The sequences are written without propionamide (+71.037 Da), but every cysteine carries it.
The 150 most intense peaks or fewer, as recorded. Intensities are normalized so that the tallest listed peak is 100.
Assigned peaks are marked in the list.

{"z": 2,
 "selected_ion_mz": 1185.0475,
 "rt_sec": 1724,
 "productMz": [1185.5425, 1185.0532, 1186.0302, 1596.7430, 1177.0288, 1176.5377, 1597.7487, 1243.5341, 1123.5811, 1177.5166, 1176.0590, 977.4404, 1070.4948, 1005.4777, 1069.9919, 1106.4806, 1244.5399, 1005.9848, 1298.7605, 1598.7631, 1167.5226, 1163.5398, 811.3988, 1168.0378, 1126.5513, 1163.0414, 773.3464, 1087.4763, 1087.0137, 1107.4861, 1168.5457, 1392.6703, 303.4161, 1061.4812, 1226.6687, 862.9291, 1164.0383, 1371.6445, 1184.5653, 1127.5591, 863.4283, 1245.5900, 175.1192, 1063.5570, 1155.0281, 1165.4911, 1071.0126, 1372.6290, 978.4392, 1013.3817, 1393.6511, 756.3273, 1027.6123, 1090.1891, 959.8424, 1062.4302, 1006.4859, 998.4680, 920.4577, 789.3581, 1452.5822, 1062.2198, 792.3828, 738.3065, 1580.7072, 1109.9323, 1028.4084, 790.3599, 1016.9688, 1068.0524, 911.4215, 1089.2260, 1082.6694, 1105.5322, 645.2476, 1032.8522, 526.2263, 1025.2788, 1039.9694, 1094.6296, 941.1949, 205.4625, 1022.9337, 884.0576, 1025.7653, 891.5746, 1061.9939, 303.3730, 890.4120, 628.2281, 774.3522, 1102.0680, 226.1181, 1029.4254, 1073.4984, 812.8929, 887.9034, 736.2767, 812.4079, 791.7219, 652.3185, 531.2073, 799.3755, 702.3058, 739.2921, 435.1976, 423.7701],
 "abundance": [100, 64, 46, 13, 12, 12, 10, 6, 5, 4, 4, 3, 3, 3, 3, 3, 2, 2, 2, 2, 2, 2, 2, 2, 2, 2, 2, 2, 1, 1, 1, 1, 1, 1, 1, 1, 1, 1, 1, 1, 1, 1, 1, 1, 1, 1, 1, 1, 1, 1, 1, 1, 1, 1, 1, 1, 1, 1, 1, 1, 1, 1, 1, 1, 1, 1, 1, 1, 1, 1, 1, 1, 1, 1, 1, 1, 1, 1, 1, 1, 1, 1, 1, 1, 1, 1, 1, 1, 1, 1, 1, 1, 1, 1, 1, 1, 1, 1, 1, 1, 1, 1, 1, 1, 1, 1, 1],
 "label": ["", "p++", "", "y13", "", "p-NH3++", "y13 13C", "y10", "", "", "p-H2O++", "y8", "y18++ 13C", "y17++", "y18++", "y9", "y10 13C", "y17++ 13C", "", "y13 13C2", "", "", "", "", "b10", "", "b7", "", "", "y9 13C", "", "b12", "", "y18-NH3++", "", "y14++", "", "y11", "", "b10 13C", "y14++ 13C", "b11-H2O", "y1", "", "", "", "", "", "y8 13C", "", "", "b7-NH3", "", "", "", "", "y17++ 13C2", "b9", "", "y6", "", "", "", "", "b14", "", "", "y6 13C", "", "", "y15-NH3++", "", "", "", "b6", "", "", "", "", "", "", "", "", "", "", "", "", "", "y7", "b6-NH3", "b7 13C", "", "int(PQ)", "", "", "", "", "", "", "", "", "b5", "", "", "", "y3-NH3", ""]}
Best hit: TEEGNNKPQKHESTSSYNYR (secure, 99%)
Calculated mass: 2368.0680 Da
Mass error: +5.3 ppm
Cleavages seen: 12 of 19
Source protein: Inositol 1,4,5-trisphosphate-gated calcium channel ITPR1 (ITPR1, Q14643)
Location: 1165-1184
Organism: Homo sapiens
Observed mass: 2368.080 Da
Residues whose order the peaks leave open: T1-E2, G4-N5, P8-Q9, S15-Y19

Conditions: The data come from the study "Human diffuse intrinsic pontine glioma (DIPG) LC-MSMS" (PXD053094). Taxonomy: Homo sapiens. Recorded for this sample: material: anti-Flag immunoprecipitate from whole-cell lysate; extract: Flag affinity pull-down, SDS-PAGE gel bands. Proteins were subjected to digestion with trypsin. How were the spectra acquired? On Q Exactive HF, using HCD.